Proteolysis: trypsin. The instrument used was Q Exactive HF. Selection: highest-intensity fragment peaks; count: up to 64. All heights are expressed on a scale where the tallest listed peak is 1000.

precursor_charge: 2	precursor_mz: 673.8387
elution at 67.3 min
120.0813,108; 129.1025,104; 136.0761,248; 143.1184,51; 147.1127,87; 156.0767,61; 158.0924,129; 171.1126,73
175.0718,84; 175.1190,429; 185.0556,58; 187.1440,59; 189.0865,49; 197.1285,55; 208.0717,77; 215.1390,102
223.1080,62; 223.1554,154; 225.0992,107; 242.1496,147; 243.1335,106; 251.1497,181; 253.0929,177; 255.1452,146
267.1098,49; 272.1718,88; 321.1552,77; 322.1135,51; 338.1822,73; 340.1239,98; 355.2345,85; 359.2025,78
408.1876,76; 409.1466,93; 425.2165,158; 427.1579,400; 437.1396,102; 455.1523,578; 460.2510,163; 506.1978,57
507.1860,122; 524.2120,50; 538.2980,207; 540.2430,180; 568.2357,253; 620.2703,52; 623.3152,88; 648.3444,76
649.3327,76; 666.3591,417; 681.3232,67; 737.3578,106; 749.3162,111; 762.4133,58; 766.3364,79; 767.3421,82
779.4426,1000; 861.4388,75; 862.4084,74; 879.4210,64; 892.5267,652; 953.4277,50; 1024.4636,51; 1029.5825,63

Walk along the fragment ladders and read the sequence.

The precursor m/z of 673.8387 at charge 2+ translates to a neutral mass of 1345.663 Da.

The y series goes from the C-terminus, and its starting value is water plus a proton (19.018):
y1 175.1190: +156.1012 = R
y2 338.1822: +163.0632 = Y
y3 425.2165: +87.0343 = S
y4 538.2980: +113.0815 = L/I
y5 666.3591: +128.0611 = Q
y6 779.4426: +113.0835 = L/I
y7 892.5267: +113.0841 = L/I
y8 1029.5825: +137.0558 = H
From the last y ion to the intact peptide (MH+): 317.09 = a gap, not read here

b ladder from the N-terminus, baseline proton = 1.007:
b 455.1523: +454.1450 = a gap, not read here
b 568.2357: +113.0834 = L/I
b 681.3232: +113.0875 = L/I

So far the sequence reads <gap 317.09>HLLQLSYR, with masses in place of the unread parts. Mass does not tell L from I, so L stands for either.

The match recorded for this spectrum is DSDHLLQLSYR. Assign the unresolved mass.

317.09: DSD, 317.086 by calculation
The peptide's calculated mass is 1345.663 Da.

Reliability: very strong
Marked peaks: {"y1": 175.12, "y2": 338.18, "y3": 425.22, "y4": 538.30, "y5": 666.36, "y6": 779.44, "y7": 892.53, "y8": 1029.58, "b4": 455.15, "b5": 568.24, "b6": 681.32, "y1-NH3": 158.09, "y2-NH3": 321.16, "y3-NH3": 408.19, "y5-H2O": 648.34, "y5-NH3": 649.33, "y6-NH3": 762.41, "b2-H2O": 185.06, "b4-H2O": 437.14, "a2": 175.07, "a4": 427.16, "a5": 540.24, "int. HL-CO": 223.16, "int. DH-CO": 225.10, "int. LQ": 242.15, "int. HL": 251.15, "int. DH": 253.09, "int. SDH-H2O": 322.11, "int. SDH": 340.12, "int. LLQ": 355.23, "imm. Y": 136.08}
Further peaks fit a co-eluting peptide: QEEHIELIASENYTSPR (3+), giving y2 272.17, y3 359.20, y4 460.25, b4 524.21, y5 623.32, y6 737.36, b6 766.34, b7 879.42, y8 953.43, y9 1024.46